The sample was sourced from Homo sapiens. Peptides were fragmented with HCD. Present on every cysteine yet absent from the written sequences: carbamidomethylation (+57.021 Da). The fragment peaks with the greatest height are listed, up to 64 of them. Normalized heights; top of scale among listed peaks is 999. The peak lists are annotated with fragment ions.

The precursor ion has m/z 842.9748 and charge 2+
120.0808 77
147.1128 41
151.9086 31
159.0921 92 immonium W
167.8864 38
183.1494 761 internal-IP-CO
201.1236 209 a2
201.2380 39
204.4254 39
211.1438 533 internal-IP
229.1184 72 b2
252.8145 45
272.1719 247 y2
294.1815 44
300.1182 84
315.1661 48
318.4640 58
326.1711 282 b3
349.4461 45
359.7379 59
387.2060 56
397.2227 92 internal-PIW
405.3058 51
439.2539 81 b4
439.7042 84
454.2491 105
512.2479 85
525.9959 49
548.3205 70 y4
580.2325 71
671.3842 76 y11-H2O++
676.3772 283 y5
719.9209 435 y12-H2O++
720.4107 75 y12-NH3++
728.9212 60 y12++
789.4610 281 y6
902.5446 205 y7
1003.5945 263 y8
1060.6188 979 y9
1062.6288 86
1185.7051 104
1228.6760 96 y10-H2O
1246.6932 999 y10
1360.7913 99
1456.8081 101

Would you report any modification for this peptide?
Negative.

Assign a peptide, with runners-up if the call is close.
DIPIWGTLIQYIRP (prob. 0.99)

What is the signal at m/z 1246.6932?
That peak, m/z 1246.6932, is y10: the last 10 residues (WGTLIQYIRP), charge 1+.

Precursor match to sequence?
Error in ppm: +0.1 (calculated m/z 842.9747).